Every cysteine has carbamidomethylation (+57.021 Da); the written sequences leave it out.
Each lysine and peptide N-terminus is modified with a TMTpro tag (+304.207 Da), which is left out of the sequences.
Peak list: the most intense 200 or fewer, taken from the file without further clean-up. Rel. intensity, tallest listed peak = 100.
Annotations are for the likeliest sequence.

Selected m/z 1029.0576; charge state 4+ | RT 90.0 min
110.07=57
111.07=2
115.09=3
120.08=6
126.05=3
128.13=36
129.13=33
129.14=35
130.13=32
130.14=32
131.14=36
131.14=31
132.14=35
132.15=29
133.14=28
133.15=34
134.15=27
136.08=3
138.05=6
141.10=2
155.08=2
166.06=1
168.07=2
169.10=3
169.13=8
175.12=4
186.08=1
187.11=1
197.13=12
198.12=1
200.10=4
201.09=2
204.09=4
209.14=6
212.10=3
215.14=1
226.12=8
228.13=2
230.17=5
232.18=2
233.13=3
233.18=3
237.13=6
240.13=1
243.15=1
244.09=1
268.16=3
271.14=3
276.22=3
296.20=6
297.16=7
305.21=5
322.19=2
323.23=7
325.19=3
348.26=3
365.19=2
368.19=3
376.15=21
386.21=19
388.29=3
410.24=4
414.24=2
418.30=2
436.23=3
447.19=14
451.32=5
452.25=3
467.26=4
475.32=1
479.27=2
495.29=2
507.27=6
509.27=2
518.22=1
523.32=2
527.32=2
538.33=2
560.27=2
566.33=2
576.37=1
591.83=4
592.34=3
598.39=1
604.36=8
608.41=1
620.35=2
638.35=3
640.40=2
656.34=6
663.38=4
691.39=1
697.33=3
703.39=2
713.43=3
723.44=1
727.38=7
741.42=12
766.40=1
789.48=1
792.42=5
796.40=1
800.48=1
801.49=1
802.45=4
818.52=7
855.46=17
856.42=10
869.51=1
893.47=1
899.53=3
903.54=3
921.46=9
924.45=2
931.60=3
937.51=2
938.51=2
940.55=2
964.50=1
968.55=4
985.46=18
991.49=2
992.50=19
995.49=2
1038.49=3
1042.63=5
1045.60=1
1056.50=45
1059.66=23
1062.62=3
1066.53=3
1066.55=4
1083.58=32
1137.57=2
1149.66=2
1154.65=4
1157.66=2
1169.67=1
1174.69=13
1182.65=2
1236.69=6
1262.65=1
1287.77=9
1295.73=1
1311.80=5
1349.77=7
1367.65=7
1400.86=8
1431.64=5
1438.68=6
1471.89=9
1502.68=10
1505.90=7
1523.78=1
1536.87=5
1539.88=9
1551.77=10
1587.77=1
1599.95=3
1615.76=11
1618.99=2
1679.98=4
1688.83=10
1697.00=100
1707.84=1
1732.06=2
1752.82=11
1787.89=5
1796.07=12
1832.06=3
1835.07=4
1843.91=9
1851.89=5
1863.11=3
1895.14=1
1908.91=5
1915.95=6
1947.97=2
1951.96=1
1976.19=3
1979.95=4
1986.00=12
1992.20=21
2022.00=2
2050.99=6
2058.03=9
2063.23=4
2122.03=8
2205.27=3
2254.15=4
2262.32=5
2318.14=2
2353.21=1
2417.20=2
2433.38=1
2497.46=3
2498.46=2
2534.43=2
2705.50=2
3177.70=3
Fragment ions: 175.12 y(1); 386.21 y(4); 818.52 y(5); 931.60 y(6); 1059.66 y(7); 1174.69 y(8); 1287.77 y(9); 1400.86 y(10); 1471.89 y(11); 1599.95 y(12); 800.48 y(12)^2+; 1697.00 y(13); 1796.07 y(14); 1895.14 y(15); 1992.20 y(16); 2063.23 y(17); 2262.32 y(20); 452.25 b(1); 509.27 b(2); 656.34 b(3); 727.38 b(4); 856.42 b(5); 985.46 b(6); 1056.50 b(7); 1431.64 b(10); 1502.68 b(11); 1615.76 b(12); 1752.82 b(13); 1851.89 b(14); 1908.91 b(15); 1979.95 b(16); 2050.99 b(17); 2122.03 b(18); 2318.14 b(20); 2417.20 b(21); 801.49 y(5)-NH3; 1042.63 y(7)-NH3; 1157.66 y(8)-NH3; 1679.98 y(13)-NH3; 592.34 b(3)-CH4SO; 663.38 b(4)-CH4SO; 792.42 b(5)-CH4SO; 921.46 b(6)-CH4SO; 992.50 b(7)-CH4SO; 1038.49 b(7)-H2O; 1367.65 b(10)-CH4SO; 1438.68 b(11)-CH4SO; 1551.77 b(12)-CH4SO; 1688.83 b(13)-CH4SO; 1787.89 b(14)-CH4SO; 1915.95 b(16)-CH4SO; 2058.03 b(18)-CH4SO; 2254.15 b(20)-CH4SO; 2353.21 b(21)-CH4SO; 1587.77 a(12); 1951.96 a(16); 141.10 internal-AP-CO; 155.08 internal-PG; 169.10 internal-AP; 169.13 internal-PV-CO; 197.13 internal-PV; 198.12 internal-PQ-CO; 200.10 internal-QA; 201.09 internal-AE; 209.14 internal-HV-CO; 212.10 internal-PGG; 226.12 internal-PQ; 228.13 internal-VGA; 237.13 internal-HV; 240.13 internal-AAP; 244.09 internal-DQ; 268.16 internal-APV; 271.14 internal-GAAA; 296.20 internal-PVV; 297.16 internal-PQA; 322.19 internal-AIH; 325.19 internal-VPQ; 365.19 internal-HVGA; 376.15 internal-PYD; 410.24 internal-PQAL; 447.19 internal-APYD; 523.32 internal-PQALI; 560.27 internal-PYDAI; 638.35 internal-PQALID; 697.33 internal-PYDAIH; 789.48 internal-DQLK; 110.07 immonium H; 120.08 immonium F; 136.08 immonium Y; 305.21 whole tag; 128.13 tag reporter; 129.13 tag reporter; 129.14 tag reporter; 130.13 tag reporter; 130.14 tag reporter; 131.14 tag reporter; 131.14 tag reporter; 132.14 tag reporter; 132.15 tag reporter; 133.14 tag reporter; 133.15 tag reporter; 134.15 tag reporter; 111.07 immonium H M+1
Rank 1: M(+15.99)GFAEEAPYDAIHVGAAAPVVPQALIDQLKPGGR
Confidence: 0.99
Elemental formula: C173[13C]14H296N44[15N]4O53S; Theoretical neutral mass: 4112.2014 Da; Matched intensity: 77%; Backbone bonds with an ion: 29 of 33; Protein match: Protein-L-isoaspartate(D-aspartate) O-methyltransferase (Pcmt1, P22062); Measured neutral mass: 4112.201 Da; Residues whose order the peaks leave open: P8-D10, P31-G33

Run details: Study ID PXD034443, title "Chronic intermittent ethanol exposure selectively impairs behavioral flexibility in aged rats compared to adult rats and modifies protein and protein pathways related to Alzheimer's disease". Species sampled: Rattus norvegicus. Conditions of this sample: material: hippocampus; time: aged (70 weeks old at start); tmt mix: ethanol gavage and water gavage rats; fraction: 7. The sample was digested using trypsin. Analysis was carried out on Q Exactive HF.